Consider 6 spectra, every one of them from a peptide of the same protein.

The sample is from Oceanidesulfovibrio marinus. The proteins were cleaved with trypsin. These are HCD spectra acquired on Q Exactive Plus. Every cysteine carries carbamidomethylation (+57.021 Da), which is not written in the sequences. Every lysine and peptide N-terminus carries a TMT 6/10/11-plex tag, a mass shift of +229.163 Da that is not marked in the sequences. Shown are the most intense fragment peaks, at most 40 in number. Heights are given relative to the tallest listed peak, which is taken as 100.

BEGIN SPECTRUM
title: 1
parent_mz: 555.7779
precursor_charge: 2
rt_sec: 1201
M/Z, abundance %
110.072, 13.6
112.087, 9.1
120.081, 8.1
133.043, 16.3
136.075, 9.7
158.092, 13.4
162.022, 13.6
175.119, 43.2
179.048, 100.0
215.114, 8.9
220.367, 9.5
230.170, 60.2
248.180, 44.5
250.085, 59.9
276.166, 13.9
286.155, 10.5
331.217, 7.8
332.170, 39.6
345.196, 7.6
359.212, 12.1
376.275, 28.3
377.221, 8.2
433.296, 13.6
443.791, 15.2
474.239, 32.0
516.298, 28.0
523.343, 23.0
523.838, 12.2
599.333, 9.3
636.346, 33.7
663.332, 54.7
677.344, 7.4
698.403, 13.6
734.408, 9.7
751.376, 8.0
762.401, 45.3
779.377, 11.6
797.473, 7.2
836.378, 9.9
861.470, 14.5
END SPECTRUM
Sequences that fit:
- TNAM[Oxidation]VVAC (99%)
Fragment matches:
ion	m/z
immonium C(cam)	133.043
y1	179.048
whole tag	230.170
y2	250.085
b1	331.217
b3	516.298
b4-CH4SO	599.333
b4	663.332
b5-CH4SO	698.403
a5	734.408
b5	762.401
b6-CH4SO	797.473
b6	861.470

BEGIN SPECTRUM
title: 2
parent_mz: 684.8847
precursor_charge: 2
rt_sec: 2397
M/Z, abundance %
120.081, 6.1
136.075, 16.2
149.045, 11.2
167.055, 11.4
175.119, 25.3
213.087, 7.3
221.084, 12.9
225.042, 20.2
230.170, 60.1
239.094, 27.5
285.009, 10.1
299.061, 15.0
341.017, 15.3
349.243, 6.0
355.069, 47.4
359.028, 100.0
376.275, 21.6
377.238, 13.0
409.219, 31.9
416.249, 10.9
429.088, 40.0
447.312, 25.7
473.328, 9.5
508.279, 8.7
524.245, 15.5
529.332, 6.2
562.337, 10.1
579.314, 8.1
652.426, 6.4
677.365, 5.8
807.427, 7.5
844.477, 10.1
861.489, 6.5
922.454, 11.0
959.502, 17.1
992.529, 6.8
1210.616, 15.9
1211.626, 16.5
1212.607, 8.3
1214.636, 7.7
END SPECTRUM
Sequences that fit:
- FMALDDAK (99%)
Fragment matches:
ion	m/z
immonium F	120.081
whole tag	230.170
a1	349.243
y1	376.275
b1	377.238
y2	447.312
b2	508.279
y3	562.337
b3	579.314
y4	677.365
b5	807.427
y6	861.489
b6	922.454
y7	992.529

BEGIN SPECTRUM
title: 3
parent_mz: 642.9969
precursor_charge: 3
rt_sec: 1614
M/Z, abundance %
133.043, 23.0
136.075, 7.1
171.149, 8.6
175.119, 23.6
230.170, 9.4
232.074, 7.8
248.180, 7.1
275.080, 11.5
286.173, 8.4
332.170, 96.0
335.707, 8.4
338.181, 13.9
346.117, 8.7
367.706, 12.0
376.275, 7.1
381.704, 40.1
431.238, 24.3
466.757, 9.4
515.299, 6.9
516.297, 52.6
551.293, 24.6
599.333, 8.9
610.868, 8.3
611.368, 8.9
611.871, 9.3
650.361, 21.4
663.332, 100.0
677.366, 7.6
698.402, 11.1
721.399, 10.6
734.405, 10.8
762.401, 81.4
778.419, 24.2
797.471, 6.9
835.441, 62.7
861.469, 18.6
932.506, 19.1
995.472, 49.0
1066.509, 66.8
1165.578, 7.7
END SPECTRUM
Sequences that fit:
- TNAM[Oxidation]VVACGGAVNVYR (99%)
Fragment matches:
ion	m/z
immonium C(cam)	133.043
immonium Y	136.075
y1	175.119
whole tag	230.170
internal AC	232.074
internal CGG	275.080
y2	338.181
internal ACGG	346.117
b3	516.297
y4	551.293
b4-CH4SO	599.333
y5	650.361
b4	663.332
b5-CH4SO	698.402
y6	721.399
a5	734.405
b5	762.401
y7	778.419
b6-CH4SO	797.471
y8	835.441
b6	861.469
b7	932.506
y9	995.472
y10	1066.509
y11	1165.578

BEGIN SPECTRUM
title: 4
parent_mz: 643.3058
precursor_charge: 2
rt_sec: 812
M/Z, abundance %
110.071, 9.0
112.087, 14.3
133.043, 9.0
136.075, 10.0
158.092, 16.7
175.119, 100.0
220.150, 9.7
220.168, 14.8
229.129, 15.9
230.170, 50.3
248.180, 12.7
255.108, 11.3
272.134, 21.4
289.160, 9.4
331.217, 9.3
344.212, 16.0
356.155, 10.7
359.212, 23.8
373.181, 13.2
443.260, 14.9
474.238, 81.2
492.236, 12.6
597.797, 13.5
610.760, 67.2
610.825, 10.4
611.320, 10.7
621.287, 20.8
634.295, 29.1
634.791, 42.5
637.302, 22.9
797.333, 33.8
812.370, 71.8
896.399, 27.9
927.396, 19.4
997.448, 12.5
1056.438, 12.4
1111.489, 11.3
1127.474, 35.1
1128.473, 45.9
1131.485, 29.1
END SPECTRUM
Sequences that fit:
- EDYCVTNR (99%)
Fragment matches:
ion	m/z
immonium R-NH3	112.087
immonium C(cam)	133.043
immonium Y	136.075
y1-NH3	158.092
y1	175.119
whole tag	230.170
y2-NH3	272.134
y2	289.160
a1	331.217
b1	359.212
y3-NH3	373.181
b2	474.238
precursor-H2O 2+	634.295
precursor-NH3 2+	634.791
b3	637.302
b4	797.333
y6	812.370
b5	896.399
y7	927.396
b6	997.448
b7	1111.489

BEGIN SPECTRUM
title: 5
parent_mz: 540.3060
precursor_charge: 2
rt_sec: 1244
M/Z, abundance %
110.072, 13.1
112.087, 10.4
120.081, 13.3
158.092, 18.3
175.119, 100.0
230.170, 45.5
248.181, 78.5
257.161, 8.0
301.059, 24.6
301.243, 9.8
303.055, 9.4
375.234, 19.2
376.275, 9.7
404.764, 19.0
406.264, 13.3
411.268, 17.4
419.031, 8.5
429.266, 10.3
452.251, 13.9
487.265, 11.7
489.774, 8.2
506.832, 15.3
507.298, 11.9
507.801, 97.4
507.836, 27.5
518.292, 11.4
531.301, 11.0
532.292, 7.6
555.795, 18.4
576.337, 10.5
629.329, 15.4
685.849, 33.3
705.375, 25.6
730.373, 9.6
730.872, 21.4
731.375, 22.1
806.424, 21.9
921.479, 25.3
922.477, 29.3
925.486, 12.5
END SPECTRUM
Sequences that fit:
- GAAFETVR (99%)
Fragment matches:
ion	m/z
immonium R-NH3	112.087
immonium F	120.081
y1-NH3	158.092
y1	175.119
whole tag	230.170
y2-NH3	257.161
y3	375.234
b3	429.266
precursor-H2O 2+	531.301
b4	576.337
b5	705.375
b6	806.424

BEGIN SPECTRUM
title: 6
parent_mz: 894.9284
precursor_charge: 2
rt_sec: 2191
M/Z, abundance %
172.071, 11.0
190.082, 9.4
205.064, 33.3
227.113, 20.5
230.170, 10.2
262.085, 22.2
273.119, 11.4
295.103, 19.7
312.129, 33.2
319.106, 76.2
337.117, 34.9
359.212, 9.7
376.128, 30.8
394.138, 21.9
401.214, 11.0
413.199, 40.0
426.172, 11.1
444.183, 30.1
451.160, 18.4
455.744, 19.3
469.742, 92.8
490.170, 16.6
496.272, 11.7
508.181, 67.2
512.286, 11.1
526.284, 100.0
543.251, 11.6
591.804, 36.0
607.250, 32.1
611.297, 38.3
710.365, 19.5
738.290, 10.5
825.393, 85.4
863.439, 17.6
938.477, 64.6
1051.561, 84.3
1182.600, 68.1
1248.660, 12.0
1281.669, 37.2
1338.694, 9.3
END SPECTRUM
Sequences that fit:
- EHDVDILMVGGGM[Oxidation]GN (99%)
Fragment matches:
ion	m/z
y2-H2O	172.071
y2	190.082
internal GM[Oxidation]	205.064
whole tag	230.170
internal GGM[Oxidation]	262.085
y3-CH4SO	273.119
y3-H2O	319.106
y3	337.117
b1	359.212
y4-H2O	376.128
y4	394.138
y6-CH4SO	444.183
y5	451.160
b2	496.272
y6	508.181
b7 2+	526.284
y7-CH4SO	543.251
b8 2+	591.804
y7	607.250
b3	611.297
b4	710.365
y8	738.290
b5	825.393
b6	938.477
b7	1051.561
b8	1182.600
b9	1281.669
b10	1338.694

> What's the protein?
Adenylyl-sulfate reductase subunit alpha (DQK91_00230, A0A6P1ZPA3).

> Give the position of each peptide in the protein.
EHDVDILMVGGGMGN (22-36), GAAFETVR (38-45), TNAMVVAC (224-231), TNAMVVACGGAVNVYR (224-239), EDYCVTNR (307-314), FMALDDAK (628-635).

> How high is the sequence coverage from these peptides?
8% (55 of 664 residues).